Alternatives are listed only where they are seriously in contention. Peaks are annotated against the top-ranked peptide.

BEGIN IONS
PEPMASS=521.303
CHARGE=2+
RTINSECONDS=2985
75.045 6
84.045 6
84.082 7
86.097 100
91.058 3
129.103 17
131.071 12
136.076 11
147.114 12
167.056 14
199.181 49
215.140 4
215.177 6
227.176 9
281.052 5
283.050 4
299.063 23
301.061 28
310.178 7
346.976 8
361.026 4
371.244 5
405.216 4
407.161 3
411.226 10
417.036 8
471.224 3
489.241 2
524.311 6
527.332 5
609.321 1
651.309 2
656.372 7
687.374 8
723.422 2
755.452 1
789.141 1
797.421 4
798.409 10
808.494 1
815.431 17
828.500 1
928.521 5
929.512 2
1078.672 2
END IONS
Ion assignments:
immonium Q-NH3 84.045
immonium K-NH3 84.082
immonium L/I 86.097
y1-H2O 129.103
immonium Y 136.076
y1 147.114
a2 199.181
int LT 215.140
b2 227.176
y2 310.178
int IQY 405.216
y3 411.226
y4 524.311
y5 687.374
y6-H2O 797.421
y6-NH3 798.409
y6 815.431
y7 928.521
Best match: IIQYLTYK - secure, 99%
Modified residues: none
Monoisotopic mass: 1040.5906 Da
Source protein: Rhoptry neck protein 3 (PF3D7_1252100, Q8I4R5)

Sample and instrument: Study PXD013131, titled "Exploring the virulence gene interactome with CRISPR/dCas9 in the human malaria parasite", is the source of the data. Species of origin: Plasmodium falciparum 3D7. Sample details: strain: 3D7. The enzyme used for digestion was trypsin. MS instrument: Q Exactive HF-X | fragmentation: HCD.